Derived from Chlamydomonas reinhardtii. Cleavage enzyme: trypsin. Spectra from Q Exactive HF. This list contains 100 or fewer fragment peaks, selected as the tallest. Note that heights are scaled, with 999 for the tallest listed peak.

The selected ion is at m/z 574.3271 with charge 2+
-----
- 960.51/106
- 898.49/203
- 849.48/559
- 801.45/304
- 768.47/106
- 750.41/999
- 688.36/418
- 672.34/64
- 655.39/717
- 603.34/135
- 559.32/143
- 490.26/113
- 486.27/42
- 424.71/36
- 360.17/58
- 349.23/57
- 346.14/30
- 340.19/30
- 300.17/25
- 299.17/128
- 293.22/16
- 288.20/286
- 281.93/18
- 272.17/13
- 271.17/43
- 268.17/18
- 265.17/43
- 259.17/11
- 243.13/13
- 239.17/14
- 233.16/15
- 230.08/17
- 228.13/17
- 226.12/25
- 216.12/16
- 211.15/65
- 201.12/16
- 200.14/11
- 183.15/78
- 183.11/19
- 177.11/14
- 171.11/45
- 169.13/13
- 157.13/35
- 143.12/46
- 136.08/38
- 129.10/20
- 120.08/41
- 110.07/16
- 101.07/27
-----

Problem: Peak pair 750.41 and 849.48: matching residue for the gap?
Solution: The two peaks differ by 99.07; this matches valine (V), residue mass 99.07.

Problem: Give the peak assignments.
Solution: 288.20 [y2 +IR] | 490.26 [y4 +SD] | 603.34 [y5 +I] | 750.41 [y6 +F] | 849.48 [y7 +V] | 171.11 [b2 +GL] | 299.17 [b3 +Q] | 960.51 [y8-NH3] | 143.12 [a2] | 271.17 [a3] | 183.11 [IS-H2O internal] | 200.14 [QV-CO internal] | 201.12 [IS internal] | 228.13 [QV internal] | 101.07 [Q immonium] | 120.08 [F immonium]

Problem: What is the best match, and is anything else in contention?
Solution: GLQVFISDIR
Confidence: almost certain